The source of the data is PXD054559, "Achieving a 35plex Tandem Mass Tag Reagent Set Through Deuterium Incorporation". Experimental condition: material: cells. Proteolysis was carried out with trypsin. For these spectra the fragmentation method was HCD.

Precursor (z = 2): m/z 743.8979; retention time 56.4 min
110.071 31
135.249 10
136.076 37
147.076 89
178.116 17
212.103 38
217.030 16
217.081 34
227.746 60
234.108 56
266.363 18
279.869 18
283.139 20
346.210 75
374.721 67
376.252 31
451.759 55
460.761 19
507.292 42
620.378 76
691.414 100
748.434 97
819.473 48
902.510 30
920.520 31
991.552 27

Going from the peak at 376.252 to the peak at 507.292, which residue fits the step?
They sit 131.040 apart, and that matches methionine (M) (residue mass 131.040).

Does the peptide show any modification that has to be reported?
Yes, the peptide is modified: a TMTpro tag on the N-terminus.

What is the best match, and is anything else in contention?
[TMTpro]-AMLAGATAVYSQ
Certainty: firm, 99%

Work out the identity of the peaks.
691.414 [b4], 748.434 [b5], 147.076 [y1], 620.378 [b3], 234.108 [y2], 819.473 [b6], 507.292 [b2], 136.076 [imm. Y], 217.081 [y2-17], 920.520 [b7], 376.252 [b1], 902.510 [b7-18], 991.552 [b8]

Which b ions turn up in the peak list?
b1, b2, b3, b4, b5, b6, b7 and b8.